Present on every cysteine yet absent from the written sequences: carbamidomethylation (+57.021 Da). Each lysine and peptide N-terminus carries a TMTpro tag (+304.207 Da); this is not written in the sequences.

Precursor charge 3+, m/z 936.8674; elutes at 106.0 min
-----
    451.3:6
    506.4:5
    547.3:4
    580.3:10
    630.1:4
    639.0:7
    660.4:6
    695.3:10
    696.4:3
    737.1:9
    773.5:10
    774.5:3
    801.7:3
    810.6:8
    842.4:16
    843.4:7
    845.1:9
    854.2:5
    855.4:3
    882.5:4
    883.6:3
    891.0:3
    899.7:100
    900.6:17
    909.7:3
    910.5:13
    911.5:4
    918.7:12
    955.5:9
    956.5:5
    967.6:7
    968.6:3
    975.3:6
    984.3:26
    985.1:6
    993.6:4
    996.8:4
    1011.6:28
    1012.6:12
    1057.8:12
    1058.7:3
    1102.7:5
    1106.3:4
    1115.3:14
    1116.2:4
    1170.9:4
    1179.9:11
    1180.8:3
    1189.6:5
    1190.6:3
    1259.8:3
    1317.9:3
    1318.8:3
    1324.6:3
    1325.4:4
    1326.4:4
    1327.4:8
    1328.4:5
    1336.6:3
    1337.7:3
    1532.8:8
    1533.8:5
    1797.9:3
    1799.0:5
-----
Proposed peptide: ELILHTPPAPVFSFLFDEK (almost certain, 99%)
PTMs: only the fixed ones
Chemical formula: C123[13C]14H208N24[15N]4O34
Calculated mass: 2807.5759 Da
Error: +1.6 ppm
Matched intensity: 76%
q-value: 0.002
Source protein: E3 ubiquitin-protein ligase TRIM36 (TRIM36, Q9NQ86)
Location: 502-520
Protein's organism: Homo sapiens
Observed mass: 2807.580 Da
Order taken from the database: E1-L2, P7-A9, P10-V11
Assigned peaks:
- 899.7: y13²⁺
- 1011.6: b6
- 984.3: b15²⁺
- 842.4: y4
- 1115.3: b17²⁺
- 910.5: b5
- 1057.8: b16²⁺
- 1012.6: b6 iso1
- 918.7: b14-H2O²⁺
- 1179.9: b18²⁺
- 580.3: y2
- 773.5: b4
- 695.3: y3
- 845.1: b13-H2O²⁺
- 737.1: b11²⁺
- 955.5: y5
- 1532.8: y10
- 810.6: b12²⁺
- 843.4: y4 iso1
- 639.0: b9²⁺
- 451.3: y1
- 660.4: b3
- 1533.8: y10 iso1
- 506.4: b6²⁺
- 1102.7: y6
- 1189.6: y7
- 956.5: y5 iso1
- 911.5: b5 iso1
- 993.6: b6-H2O
- 547.3: b2
- 882.5: a5
- 1797.9: y13
- 1336.6: y8
- 696.4: y3 iso1
- 1337.7: y8 iso1
- 1190.6: y7 iso1
- 774.5: b4 iso1

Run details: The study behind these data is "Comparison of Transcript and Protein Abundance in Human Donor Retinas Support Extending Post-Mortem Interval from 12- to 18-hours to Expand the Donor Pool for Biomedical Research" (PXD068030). Sample species: Homo sapiens. Recorded for this sample: material: retina (macular punch inferior to fovea); mixed in multiplex: post-mortem interval 12 h and 18 h, 7 donors; fraction: high pH fraction 35% acetonitrile. Protease for the digest: trypsin. Mass spectrometer: Orbitrap Eclipse. Fragmentation method: CID. Fragment m/z values are accurate only to about 0.5.